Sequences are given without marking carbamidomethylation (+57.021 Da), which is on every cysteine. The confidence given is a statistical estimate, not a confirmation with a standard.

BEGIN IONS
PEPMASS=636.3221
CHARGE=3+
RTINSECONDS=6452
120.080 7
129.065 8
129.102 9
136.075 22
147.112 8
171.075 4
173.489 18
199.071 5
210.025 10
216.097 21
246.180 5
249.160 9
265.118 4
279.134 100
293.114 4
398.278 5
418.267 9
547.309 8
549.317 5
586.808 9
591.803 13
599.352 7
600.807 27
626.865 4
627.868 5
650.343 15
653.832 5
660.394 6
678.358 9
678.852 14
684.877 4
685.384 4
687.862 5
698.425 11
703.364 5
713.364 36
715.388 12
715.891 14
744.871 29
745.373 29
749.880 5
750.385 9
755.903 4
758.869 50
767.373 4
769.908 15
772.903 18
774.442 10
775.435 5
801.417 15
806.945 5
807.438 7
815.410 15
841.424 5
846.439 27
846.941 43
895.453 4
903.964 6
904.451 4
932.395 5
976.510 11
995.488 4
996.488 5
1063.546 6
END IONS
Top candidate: TNFDAERDALNIETAVK - 99%
Mods: none; Calculated monoisotopic mass: 1905.9432 Da; Mass error: +0.7 ppm; Matched intensity: 25%; Backbone bonds with an ion: 9 of 16; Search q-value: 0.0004; From protein: Annexin A2 (Anxa2, P07356); Neutral mass: 1905.944 Da
Peak identities: 147.11 (y1) | 246.18 (y2) | 418.27 (y4) | 547.31 (y5) | 660.39 (y6) | 774.44 (y7) | 715.39 (y13++) | 772.90 (y14++) | 846.44 (y15++) | 216.10 (b2) | 129.10 (y1-H2O) | 199.07 (b2-NH3) | 120.08 (imm F) | 715.89 (y13++ M+1) | 846.94 (y15++ M+1)

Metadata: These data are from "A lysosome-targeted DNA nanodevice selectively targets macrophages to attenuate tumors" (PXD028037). Sample source (organism): Mus musculus. Protease: trypsin. Spectra were recorded on Orbitrap Fusion Lumos using HCD fragmentation.